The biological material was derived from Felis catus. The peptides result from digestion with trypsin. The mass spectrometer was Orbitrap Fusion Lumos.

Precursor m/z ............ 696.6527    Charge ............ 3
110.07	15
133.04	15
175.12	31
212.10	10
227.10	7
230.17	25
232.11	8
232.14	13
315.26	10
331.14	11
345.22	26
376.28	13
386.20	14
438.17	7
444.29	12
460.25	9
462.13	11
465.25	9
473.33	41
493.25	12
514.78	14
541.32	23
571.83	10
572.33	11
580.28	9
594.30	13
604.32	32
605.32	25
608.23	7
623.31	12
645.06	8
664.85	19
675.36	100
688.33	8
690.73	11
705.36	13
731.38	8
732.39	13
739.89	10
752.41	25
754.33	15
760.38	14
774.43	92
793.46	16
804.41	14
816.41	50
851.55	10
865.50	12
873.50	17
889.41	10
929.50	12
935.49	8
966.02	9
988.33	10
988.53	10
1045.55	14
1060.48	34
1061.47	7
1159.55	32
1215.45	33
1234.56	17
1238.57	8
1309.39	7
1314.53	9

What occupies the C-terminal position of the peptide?
Arginine [R].

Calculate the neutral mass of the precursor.
Mass (neutral) 2086.936 Da, computed as (m/z − 1.00728) × 3.

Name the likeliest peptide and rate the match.
NLHQTC[Carbamidomethyl]C[Carbamidomethyl]EGDVVAC[Carbamidomethyl]VLGR (confidence 0.99)

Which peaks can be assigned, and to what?
y1 = 175.12, y2 = 232.14, y3 = 345.22, y4 = 444.29, y5 = 604.32, y6 = 675.36, y7 = 774.43, y8 = 873.50, y9 = 988.53, y10 = 1045.55, b4 = 493.25, b5 = 594.30, b6 = 754.33, b10 = 1215.45, b10++ = 608.23, b11 = 1314.53, internal VAC[Carbamidomethyl] = 331.14, internal C[Carbamidomethyl]EGD = 462.13, immonium H = 110.07, immonium C(cam) = 133.04

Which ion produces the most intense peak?
m/z 675.36: y6, the last 6 residues (ACVLGR), charge 1+.

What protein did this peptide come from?
Albumin domain-containing protein (LOC101095098, A0ABI7XF01), residues 267 to 284.

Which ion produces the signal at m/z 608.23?
m/z 608.23 represents b10++, namely the first 10 residues (NLHQTCCEGD), charge 2+.